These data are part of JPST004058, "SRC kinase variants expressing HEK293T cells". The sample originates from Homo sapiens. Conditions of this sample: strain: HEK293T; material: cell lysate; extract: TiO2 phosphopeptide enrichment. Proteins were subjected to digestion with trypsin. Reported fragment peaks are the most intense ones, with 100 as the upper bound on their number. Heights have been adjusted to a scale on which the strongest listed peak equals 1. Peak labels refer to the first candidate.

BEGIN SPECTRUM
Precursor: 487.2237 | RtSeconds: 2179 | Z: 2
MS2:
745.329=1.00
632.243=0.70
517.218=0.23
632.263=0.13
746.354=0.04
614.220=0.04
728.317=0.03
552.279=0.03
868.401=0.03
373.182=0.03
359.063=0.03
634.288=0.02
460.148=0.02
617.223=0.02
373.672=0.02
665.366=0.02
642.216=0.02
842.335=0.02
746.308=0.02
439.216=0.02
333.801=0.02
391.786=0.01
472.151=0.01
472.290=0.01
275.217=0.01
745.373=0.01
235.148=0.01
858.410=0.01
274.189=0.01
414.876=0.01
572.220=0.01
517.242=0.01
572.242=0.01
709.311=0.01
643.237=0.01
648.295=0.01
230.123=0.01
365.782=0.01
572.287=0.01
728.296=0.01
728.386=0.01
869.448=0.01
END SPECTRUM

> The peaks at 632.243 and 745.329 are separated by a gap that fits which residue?
The peaks are 113.086 apart, matching leucine or isoleucine (L/I) with residue mass 113.084.

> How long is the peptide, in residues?
Length: 7 residues.

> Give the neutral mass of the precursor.
Result 972.433 Da; calc: (m/z − 1.00728) × 2.

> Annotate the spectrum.
274.19 is y2 +VR, 517.22 is y3 +Y[Phospho], 632.24 is y4 +D, 745.33 is y5 +I, 858.41 is y6 +L, 728.30 is y5-NH3, 439.22 is b4-H2O, 359.06 is int DY[Phospho], 472.15 is int IDY[Phospho]

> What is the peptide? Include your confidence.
{"DLIDY[Phospho]VR": "confident"}

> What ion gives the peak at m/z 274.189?
The peak at m/z 274.189 is y2: the last 2 residues (VR), charge 1+.

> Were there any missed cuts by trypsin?
There are none.

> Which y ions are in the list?
y2, y3, y4, y5 and y6.

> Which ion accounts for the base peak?
At m/z 745.329 the ion is y5, which denotes the last 5 residues (IDYVR), charge 1+.